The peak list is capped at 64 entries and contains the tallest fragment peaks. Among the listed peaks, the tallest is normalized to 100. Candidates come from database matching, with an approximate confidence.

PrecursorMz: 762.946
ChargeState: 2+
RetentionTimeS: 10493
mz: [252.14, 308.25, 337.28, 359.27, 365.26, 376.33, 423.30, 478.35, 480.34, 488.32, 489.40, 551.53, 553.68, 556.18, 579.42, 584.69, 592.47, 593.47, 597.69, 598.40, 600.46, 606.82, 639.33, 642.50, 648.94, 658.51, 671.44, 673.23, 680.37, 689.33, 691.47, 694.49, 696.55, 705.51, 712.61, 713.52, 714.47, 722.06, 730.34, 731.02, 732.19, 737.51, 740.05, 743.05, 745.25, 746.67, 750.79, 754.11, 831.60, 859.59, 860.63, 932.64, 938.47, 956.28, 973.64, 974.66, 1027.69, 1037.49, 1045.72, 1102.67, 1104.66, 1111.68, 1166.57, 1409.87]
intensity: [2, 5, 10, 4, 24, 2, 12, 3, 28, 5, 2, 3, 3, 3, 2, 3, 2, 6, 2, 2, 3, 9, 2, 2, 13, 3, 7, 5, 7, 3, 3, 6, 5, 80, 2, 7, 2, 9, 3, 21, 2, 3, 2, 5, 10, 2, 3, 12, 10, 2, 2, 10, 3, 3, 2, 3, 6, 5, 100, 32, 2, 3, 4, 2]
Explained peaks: y4 423.30 | y5 480.34 | y6 593.47 | y7 694.49 | b6 831.60 | b7 932.64 | b8 1045.72 | b9 1102.67 | b12 1409.87 | y3-18 308.25 | b8-18 1027.69 | prec-18(2+) 754.11
Leading candidate: (tmt)-VTNSSITIGPPLP
Conf.: good, 90%
Next best: none
Modifications: a TMT 6/10/11-plex tag on the N-terminus | Chemical formula: C66[13C]4H118N15[15N]O21 | Explained intensity: 42% | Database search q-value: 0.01 | Observed mass: 1523.877 Da

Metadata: Taxonomy: Homo sapiens. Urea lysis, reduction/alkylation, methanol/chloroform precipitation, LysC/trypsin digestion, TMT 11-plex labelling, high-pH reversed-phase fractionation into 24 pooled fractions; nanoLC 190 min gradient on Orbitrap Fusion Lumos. Recorded for this sample: run type: fraction series; strain: Jurkat; material: cells; health: T-cell acute lymphoblastic leukemia cell line; time: 4 hours; tmt channels: vehicle (DMSO) x3, ALV1 1 µM, ALV2 1 µM; fraction: 23. Proteins were proteolysed with trypsin. The peptide ions were fragmented by CID; the mass spectrometer was Orbitrap Fusion Lumos. Fragment masses are of low resolution, good to about 0.5 m/z.